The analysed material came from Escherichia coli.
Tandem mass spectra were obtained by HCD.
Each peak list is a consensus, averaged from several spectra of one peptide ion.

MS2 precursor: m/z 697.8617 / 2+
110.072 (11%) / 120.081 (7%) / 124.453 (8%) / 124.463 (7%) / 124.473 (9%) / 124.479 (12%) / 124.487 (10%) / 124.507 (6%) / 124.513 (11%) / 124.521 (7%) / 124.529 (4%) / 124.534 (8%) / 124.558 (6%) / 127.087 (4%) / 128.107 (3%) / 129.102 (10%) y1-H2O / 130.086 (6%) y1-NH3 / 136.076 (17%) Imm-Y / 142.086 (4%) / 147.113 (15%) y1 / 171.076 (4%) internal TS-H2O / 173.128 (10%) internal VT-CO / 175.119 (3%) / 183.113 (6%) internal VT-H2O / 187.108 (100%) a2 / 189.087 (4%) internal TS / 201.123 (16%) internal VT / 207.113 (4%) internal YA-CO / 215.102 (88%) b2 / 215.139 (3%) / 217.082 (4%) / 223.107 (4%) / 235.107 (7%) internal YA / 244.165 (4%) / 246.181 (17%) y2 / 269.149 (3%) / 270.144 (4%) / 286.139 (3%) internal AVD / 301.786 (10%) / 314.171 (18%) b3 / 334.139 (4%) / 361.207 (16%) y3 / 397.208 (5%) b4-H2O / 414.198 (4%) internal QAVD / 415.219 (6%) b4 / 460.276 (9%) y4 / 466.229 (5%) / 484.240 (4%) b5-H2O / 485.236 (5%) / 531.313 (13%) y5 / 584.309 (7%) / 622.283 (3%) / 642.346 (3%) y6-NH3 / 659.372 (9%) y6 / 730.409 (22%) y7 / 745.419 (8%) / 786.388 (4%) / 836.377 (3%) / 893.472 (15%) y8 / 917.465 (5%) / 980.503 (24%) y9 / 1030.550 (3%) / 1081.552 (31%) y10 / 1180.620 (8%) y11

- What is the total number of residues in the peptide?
  Length: 13 residues.

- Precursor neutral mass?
  Taking the proton mass 1.00728 off the m/z and then multiplying by 2 gives 1393.709 Da.

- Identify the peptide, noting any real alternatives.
  1. DVVTSYAQAVDVK, probability 99%

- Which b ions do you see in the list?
  b2, b3 and b4.